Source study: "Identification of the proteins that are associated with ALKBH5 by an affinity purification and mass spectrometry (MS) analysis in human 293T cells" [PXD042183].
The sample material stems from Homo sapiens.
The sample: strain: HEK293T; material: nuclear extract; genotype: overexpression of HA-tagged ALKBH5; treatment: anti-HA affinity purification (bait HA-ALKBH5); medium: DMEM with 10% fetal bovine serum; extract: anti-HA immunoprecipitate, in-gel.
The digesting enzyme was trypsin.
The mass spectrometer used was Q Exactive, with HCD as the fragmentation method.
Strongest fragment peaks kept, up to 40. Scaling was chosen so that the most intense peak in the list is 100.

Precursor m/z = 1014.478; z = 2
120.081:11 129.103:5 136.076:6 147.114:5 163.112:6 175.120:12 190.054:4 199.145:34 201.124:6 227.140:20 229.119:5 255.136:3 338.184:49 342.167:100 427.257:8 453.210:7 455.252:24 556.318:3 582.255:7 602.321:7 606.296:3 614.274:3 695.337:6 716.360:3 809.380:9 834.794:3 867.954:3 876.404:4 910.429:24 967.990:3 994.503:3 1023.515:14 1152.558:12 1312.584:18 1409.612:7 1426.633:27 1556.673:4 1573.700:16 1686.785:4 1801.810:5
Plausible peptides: {"(+26)-SLDLFNC(cam)EITNLEDYR": "85%"}
Share of listed intensity explained: 90%
Backbone bonds with an ion: 14 of 15
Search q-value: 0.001
From protein: Acidic leucine-rich nuclear phosphoprotein 32 family member E (ANP32E, Q9BTT0)
Residues: 117-132
Assigned peaks: F immonium (120.081) | Y immonium (136.076) | y1 (175.120) | a2 (199.145) | LD-CO internal (201.124) | b2 (227.140) | LD internal (229.119) | y2 (338.184) | b3 (342.167) | a4 (427.257) | y3 (453.210) | b4 (455.252) | y4 (582.255) | b5 (602.321) | y5 (695.337) | b6 (716.360) | y6 (809.380) | y7 (910.429) | y8 (1023.515) | y9 (1152.558) | y10 (1312.584) | y11-NH3 (1409.612) | y11 (1426.633) | y12-NH3 (1556.673) | y12 (1573.700) | y13 (1686.785) | y14 (1801.810)